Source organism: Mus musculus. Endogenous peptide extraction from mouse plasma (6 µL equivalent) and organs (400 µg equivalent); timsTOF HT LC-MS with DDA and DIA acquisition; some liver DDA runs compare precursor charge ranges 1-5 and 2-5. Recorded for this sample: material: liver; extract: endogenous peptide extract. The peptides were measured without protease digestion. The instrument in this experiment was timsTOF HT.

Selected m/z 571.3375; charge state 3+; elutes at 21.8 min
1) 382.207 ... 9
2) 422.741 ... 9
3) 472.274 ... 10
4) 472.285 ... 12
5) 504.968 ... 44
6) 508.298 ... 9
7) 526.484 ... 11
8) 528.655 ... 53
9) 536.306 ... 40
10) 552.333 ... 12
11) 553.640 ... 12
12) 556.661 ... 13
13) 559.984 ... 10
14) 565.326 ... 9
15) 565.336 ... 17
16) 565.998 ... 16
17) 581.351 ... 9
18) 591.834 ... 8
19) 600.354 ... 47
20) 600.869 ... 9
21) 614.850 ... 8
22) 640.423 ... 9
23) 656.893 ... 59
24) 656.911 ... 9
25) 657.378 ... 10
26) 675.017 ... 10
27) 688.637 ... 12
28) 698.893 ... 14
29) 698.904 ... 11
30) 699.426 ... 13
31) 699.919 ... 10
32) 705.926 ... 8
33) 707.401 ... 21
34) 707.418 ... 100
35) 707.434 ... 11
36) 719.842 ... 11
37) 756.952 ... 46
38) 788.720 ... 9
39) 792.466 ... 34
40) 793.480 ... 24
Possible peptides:
  GAAVTLKNLTGLNQRR (good, 90%)
Elemental formula: C72H130N26O22
Theoretical neutral mass: 1710.9853 Da
Precursor mass error: +3.1 ppm
Intensity explained: 54%
Backbone bonds with an ion: 7 of 15
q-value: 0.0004
Protein match: Ubiquinone biosynthesis protein COQ9, mitochondrial (Coq9, Q8K1Z0)
Protein positions: 298-313
Species: Mus musculus
Precursor neutral mass: 1710.991 Da
Order not shown by the fragments: G1-A2, N8-L9, T10-R16
Identified fragments: [(422.741, "y7++"), (536.306, "y9++"), (600.354, "y10++"), (656.893, "y11++"), (707.418, "y12++"), (756.952, "y13++"), (504.968, "y13+++"), (792.466, "y14++"), (591.834, "y10-NH3++"), (698.904, "y12-NH3++"), (382.207, "b5-H2O"), (565.336, "precursor-H2O+++")]